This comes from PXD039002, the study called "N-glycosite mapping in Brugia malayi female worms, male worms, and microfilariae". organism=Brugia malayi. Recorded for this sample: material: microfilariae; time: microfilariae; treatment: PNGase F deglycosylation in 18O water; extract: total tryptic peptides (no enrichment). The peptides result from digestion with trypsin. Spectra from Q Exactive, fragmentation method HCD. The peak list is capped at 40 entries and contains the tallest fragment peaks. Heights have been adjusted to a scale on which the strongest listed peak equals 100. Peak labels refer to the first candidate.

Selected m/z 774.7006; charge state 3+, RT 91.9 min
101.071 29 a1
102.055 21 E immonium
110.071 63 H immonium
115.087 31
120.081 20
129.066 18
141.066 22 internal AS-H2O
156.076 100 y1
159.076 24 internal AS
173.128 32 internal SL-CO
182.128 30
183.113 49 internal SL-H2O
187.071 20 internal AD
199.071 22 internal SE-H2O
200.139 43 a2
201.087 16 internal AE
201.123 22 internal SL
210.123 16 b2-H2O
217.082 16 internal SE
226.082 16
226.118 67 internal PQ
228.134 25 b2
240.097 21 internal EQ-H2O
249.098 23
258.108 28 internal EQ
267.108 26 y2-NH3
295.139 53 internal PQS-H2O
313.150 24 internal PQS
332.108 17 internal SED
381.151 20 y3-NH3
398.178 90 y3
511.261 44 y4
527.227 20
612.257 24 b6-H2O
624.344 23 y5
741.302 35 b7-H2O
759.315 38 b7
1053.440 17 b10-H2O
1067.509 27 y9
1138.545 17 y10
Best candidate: QVASEDEPQSLADAEQLLNQH
Estimated confidence: fairly confident
Mass error: +1.2 ppm | Share of listed intensity explained: 87% | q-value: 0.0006 | Precursor neutral mass: 2321.080 Da | Peptide ends: one end was not made by the enzyme